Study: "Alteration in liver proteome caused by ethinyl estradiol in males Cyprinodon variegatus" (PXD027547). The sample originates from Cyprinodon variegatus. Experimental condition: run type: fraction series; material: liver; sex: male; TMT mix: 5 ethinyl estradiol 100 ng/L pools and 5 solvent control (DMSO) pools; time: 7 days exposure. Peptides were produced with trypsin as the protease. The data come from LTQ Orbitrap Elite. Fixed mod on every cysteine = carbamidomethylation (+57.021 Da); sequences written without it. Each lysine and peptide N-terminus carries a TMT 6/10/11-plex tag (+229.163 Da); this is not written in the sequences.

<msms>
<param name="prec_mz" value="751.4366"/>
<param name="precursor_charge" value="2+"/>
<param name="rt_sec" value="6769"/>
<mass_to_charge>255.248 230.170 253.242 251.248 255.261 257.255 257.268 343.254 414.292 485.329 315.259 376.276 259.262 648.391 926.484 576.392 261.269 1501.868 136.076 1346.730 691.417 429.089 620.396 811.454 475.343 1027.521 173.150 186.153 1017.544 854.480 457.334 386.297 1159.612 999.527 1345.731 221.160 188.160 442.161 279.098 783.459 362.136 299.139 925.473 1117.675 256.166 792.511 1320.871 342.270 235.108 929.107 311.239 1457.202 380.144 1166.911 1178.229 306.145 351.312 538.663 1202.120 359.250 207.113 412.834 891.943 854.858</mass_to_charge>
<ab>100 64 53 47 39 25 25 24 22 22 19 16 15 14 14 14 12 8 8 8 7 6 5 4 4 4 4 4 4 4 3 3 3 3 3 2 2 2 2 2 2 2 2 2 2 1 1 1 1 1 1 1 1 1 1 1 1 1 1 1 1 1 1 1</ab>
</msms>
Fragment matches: 376.276 -> y1 +K, 475.343 -> y2 +V, 576.392 -> y3 +T, 691.417 -> y4 +N[Deamidated], 854.480 -> y5 +Y, 1017.544 -> y6 +Y, 1159.612 -> y8 +AA, 343.254 -> b1 +L, 414.292 -> b2 +A, 485.329 -> b3 +A, 648.391 -> b4 +Y, 811.454 -> b5 +Y, 926.484 -> b6 +N[Deamidated], 1027.521 -> b7 +T, 359.250 -> y1-NH3, 999.527 -> y6-H2O, 315.259 -> a1, 386.297 -> a2, 457.334 -> a3, 620.396 -> a4, 783.459 -> a5, 1501.868 -> prec, 306.145 -> internal AAY, 362.136 -> internal YN[Deamidated]T-H2O, 380.144 -> internal YN[Deamidated]T, 442.161 -> internal YYN[Deamidated], 136.076 -> imm. Y, 230.170 -> whole tag
Peptide call: LAAYYN[Deamidated]TVK
Reliability: firm
Theoretical neutral mass: 1500.8594 Da
Precursor error: -0.5 ppm
Intensity explained: 43%
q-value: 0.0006
Protein: Glutathione S-transferase rho (A0A3Q2E7J5)
Position in protein: 235-243
Residues the ladder does not order: none